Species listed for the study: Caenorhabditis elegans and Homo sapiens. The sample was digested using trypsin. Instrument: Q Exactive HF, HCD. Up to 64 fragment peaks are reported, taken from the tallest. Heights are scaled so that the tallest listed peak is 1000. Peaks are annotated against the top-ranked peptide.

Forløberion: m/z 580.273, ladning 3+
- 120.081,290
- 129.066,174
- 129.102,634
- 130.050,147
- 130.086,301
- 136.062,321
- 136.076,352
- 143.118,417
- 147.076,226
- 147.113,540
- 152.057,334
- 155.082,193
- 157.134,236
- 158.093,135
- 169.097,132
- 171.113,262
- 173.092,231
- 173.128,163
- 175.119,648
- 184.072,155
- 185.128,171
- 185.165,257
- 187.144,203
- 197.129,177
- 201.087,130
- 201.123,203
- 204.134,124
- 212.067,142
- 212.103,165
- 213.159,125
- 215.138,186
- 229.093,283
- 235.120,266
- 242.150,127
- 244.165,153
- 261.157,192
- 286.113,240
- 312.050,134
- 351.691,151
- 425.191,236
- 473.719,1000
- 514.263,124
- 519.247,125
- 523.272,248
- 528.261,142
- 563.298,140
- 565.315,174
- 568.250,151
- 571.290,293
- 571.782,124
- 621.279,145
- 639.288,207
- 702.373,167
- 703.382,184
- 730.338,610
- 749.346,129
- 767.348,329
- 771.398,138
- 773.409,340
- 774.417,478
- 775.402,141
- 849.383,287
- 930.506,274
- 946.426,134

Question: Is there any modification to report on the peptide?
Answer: No reportable modification.

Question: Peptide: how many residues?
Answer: Its length is 15 residues.

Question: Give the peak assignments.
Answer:
| m/z | ion |
|---|---|
| 120.08 | imm F |
| 129.10 | y1-18 |
| 130.09 | y1-17 |
| 147.11 | y1 |
| 235.12 | b2 |
| 261.16 | y2 |
| 519.25 | y4 |
| 568.25 | b5 |
| 621.28 | b6-18 |
| 639.29 | b6 |
| 730.34 | y6 |
| 749.35 | b7-18 |
| 767.35 | b7 |

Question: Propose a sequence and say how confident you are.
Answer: HPGFEAQLEPNEENK
Estimated probability: 99%

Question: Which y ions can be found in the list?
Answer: y1, y2, y4 and y6.